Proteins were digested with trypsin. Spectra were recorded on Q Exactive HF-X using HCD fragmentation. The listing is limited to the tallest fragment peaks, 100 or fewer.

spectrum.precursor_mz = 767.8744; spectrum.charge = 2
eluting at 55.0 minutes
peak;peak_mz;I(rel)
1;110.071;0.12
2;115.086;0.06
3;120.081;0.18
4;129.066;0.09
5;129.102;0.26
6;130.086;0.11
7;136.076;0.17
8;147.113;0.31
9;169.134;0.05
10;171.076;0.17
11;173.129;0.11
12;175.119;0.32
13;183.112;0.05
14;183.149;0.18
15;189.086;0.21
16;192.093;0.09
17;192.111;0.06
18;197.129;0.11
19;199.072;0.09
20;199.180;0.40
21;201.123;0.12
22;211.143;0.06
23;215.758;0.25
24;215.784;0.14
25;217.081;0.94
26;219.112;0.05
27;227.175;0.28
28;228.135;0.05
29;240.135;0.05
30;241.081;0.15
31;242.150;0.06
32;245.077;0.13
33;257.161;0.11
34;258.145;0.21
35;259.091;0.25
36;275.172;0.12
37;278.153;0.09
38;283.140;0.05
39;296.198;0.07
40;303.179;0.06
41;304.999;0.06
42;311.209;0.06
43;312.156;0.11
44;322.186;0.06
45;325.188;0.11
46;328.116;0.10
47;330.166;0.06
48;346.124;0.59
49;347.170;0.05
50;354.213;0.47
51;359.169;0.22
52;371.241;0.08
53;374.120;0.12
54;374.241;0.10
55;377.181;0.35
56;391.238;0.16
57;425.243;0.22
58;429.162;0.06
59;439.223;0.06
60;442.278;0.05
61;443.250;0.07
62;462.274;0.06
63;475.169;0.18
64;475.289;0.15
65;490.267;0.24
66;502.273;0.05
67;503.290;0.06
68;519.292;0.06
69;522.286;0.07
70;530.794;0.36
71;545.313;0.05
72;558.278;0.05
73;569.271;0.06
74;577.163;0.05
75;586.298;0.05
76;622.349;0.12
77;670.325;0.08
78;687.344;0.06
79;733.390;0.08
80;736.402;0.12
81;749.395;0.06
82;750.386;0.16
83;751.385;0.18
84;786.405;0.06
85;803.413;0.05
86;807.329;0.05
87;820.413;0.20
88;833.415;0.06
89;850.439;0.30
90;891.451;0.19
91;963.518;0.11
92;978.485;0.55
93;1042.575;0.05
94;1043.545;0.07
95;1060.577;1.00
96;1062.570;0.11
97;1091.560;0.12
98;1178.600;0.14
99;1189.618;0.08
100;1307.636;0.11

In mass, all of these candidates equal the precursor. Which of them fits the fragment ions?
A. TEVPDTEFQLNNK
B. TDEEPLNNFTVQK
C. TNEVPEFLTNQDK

B

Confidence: 99%
Assigned peaks:
- imm F, 120.081
- y1-H2O, 129.102
- y1-NH3, 130.086
- y1, 147.113
- a2, 189.086
- b2-H2O, 199.072
- b2, 217.081
- y2-H2O, 257.161
- y2-NH3, 258.145
- y2, 275.172
- PLN internal, 325.188
- b3-H2O, 328.116
- b3, 346.124
- DEE internal, 374.120
- y3, 374.241
- b4, 475.169
- y4, 475.289
- y9-NH3 2+, 522.286
- y9 2+, 530.794
- y10-H2O 2+, 586.298
- y5, 622.349
- PLNNFT internal, 687.344
- y6, 736.402
- y7-NH3, 833.415
- y7, 850.439
- y8, 963.518
- y9-H2O, 1042.575
- y9-NH3, 1043.545
- y9, 1060.577
- y10, 1189.618